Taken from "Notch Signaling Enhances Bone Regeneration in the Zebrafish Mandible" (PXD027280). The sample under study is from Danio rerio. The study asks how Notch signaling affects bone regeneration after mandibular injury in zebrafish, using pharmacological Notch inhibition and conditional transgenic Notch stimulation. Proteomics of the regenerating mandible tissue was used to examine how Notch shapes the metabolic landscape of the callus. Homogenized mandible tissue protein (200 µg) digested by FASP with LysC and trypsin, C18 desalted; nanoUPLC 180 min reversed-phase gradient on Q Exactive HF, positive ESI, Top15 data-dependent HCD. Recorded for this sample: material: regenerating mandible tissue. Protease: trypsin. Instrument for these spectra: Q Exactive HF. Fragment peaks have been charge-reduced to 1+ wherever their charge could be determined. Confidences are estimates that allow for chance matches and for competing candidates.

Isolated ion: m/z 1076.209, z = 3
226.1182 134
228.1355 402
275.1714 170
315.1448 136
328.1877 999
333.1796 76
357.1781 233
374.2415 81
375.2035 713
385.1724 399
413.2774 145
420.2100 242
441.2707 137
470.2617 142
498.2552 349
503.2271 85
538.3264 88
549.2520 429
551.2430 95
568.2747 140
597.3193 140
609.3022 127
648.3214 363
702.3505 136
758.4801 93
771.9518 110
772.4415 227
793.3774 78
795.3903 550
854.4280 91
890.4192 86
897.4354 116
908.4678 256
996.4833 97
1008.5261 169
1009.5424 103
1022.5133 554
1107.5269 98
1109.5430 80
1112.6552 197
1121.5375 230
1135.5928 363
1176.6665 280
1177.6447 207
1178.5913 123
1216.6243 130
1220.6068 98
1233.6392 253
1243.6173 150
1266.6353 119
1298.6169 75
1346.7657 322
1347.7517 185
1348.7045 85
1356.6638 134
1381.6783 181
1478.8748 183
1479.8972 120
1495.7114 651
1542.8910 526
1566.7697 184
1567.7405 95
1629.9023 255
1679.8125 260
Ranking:
1. VLDLPIENNPQWQLANDMLNLFVESEGK, very strong, 99%
Modifications: none; Chemical formula: C144H224N36O46S; Calculated mass: 3225.6016 Da; Explained intensity: 56%; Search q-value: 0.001; Source protein: Heat shock 70 kDa protein 4 (hspa4b, Q7ZUM5); Location: 578-605; Protein's organism: Danio rerio; Order taken from the database: V1-D3, I6-N9, P10-Q11, W12-Q13, E26-K28
Peak assignments:
226.1182  int(PQ)
228.1355  int(LN)
315.1448  int(QW)
328.1877  b3+
333.1796  y3+
357.1781  int(IEN)
375.2035  int(NLF)
413.2774  a4+
420.2100  y4+
441.2707  b4+
538.3264  b5+
549.2520  y5+
568.2747  int(PIENN)
648.3214  y6+
795.3903  y7+
908.4678  y8+
1008.5261  b9+
1022.5133  y9+
1135.5928  y10+
1216.6243  b11-NH3+
1233.6392  b11+
1266.6353  y11+
1381.6783  y12+
1495.7114  y13+
1566.7697  y14+
1679.8125  y15+